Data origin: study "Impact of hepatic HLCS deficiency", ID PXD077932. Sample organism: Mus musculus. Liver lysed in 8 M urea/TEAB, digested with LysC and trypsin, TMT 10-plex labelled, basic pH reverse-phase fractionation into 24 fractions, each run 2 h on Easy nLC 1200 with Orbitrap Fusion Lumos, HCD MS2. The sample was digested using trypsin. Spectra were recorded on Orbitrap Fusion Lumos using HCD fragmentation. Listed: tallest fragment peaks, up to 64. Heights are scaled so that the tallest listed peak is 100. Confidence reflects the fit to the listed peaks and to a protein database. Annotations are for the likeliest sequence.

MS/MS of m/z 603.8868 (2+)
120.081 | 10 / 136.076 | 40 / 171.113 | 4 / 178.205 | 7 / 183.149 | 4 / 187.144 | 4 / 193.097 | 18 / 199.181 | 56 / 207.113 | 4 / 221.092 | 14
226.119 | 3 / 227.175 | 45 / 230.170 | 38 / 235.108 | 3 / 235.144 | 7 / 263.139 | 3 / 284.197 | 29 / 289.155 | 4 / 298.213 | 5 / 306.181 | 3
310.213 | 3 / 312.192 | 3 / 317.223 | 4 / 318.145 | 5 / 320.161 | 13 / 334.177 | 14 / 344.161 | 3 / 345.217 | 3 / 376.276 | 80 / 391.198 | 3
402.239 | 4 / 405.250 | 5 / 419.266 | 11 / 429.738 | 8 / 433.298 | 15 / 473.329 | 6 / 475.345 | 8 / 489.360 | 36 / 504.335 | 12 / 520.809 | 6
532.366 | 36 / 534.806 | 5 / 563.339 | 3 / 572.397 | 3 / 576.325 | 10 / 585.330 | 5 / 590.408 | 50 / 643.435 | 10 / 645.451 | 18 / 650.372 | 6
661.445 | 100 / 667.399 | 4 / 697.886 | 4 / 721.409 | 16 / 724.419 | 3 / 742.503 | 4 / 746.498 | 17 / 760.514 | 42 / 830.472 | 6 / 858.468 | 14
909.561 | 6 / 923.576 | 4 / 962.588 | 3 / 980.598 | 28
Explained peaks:
376.276,y(1) +K(tmt)
489.360,y(2) +L
590.408,y(3) +T
661.445,y(4) +A
760.514,y(5) +V
923.576,y(6) +Y
980.598,y(7) +G
227.175,b(2) +LL
284.197,b(3) +G
572.397,y(3)-H2O
643.435,y(4)-H2O
742.503,y(5)-H2O
962.588,y(7)-H2O
199.181,a(2)
171.113,internal LG
193.097,internal GY-CO
221.092,internal GY
235.144,internal YV-CO
263.139,internal YV
320.161,internal GYV
334.177,internal LGY
391.198,internal GYVA
136.076,imm Y
230.170,cleaved tag
Peptide candidates:
  LLGYVATLK(tmt) (confidence 0.99)
PTMs: a TMT 6/10/11-plex tag on K9
Chemical formula: C55[13C]4H100N11[15N]O14
Monoisotopic mass: 1205.7587 Da
Mass error: +0.3 ppm